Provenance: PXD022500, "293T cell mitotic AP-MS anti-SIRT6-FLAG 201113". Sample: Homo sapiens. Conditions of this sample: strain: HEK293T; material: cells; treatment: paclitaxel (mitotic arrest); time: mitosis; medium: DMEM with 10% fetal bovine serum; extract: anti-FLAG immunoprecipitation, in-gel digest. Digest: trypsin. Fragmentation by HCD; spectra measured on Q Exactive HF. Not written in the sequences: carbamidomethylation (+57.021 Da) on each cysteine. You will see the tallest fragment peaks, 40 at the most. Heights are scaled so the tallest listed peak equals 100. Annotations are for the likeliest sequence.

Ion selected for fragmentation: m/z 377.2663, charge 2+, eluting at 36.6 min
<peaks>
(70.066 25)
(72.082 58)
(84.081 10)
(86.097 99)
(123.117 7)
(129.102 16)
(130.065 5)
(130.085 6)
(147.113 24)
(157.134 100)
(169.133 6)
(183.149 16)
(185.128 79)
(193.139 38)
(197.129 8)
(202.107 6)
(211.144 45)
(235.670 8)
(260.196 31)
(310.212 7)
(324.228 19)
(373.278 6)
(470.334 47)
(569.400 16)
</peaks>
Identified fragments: 70.07 [imm. P], 72.08 [imm. V], 84.08 [imm. K-NH3], 86.10 [imm. L/I], 129.10 [y(1)-H2O+], 130.09 [y(1)-NH3+], 147.11 [y(1)+], 157.13 [a(2)+], 169.13 [int(VP-CO)], 183.15 [int(PL-CO)], 185.13 [b(2)+], 197.13 [int(VP)], 211.14 [int(PL)], 235.67 [y(4)++], 260.20 [y(2)+], 310.21 [int(LVP)], 324.23 [int(PLL)], 373.28 [y(3)+], 470.33 [y(4)+], 569.40 [y(5)+]
Candidate: ALVPLLK
Confidence: near certain
Formula: C37H68N8O8 | Precursor error: +2.7 ppm | Share of listed intensity explained: 92% | Backbone bonds with an ion: 5 of 6 | Protein: S-adenosylmethionine decarboxylase proenzyme (AMD1, P17707) | Measured neutral mass: 752.518 Da | Order not fixed by the main ion series: A1-L2